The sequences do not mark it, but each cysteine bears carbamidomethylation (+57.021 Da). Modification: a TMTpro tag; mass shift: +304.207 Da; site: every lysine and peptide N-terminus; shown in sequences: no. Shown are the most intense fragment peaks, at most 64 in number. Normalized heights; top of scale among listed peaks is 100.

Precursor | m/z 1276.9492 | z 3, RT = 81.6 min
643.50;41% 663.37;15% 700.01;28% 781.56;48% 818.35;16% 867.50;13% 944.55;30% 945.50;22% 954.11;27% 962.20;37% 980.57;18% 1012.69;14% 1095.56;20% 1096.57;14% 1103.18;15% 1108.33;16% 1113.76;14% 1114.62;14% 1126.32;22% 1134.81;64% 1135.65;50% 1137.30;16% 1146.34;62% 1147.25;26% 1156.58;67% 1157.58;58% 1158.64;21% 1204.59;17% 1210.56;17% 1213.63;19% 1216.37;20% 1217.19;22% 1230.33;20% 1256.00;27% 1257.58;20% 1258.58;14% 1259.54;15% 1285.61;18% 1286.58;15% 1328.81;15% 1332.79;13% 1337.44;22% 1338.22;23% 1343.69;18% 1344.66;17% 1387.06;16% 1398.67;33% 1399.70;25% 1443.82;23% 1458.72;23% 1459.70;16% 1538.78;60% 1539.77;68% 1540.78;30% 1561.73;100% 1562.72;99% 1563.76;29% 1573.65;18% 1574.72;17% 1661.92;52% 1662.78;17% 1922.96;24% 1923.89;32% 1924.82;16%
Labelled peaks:
- y8, 944.55
- y10 +PD, 1156.58
- y11 +T, 1257.58
- y14 +PAL, 1538.78
- y18, 1922.96
- y18(2+), 962.20
- y19(2+) +T, 1012.69
- y21(2+) +PM(+15.99), 1134.81
- y22(2+) +Y, 1216.37
- y26(2+), 1458.72
- b3 +RSD, 663.37
- b8, 1285.61
- b8(2+), 643.50
- b9 +I, 1398.67
- b9(2+), 700.01
- b10 +Y, 1561.73
- b10(2+), 781.56
- b13(2+) +PM(+15.99)T, 954.11
- b17(2+), 1146.34
- b19(2+) +PA, 1230.33
- b21(2+) +LT, 1337.44
- y8+i, 945.50
- y10+i, 1157.58
- y11+i, 1258.58
- b9+i, 1399.70
- b10+i, 1562.72
- y18+i, 1923.89
Suggested sequence: RSDSYQEDIYPM(+15.99)TPGTEPALTPDEWLGGINR
Estimated confidence: 0.90
Mods: oxidation on M12
Molecular formula: C161[13C]7H255N41[15N]2O57S
Calculated mass: 3827.8273 Da
Intensity explained: 56%
Backbone bonds with an ion: 12 of 30
Protein: Coronin-2B (CORO2B, Q9UQ03)
Residues: 360-390
Organism: Homo sapiens
Observed mass: 3827.826 Da

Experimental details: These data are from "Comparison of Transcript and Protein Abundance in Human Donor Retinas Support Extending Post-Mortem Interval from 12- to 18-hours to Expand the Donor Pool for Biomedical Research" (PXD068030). In terms of species, the sample is from Homo sapiens. Experimental condition: material: retina (macular punch inferior to fovea); mixed in multiplex: post-mortem interval 12 h and 18 h, 7 donors; fraction: high pH fraction 21% acetonitrile. The protease here was trypsin. Fragmentation was carried out by CID, with Orbitrap Eclipse as the instrument. Fragment masses are of low resolution, good to about 0.5 m/z.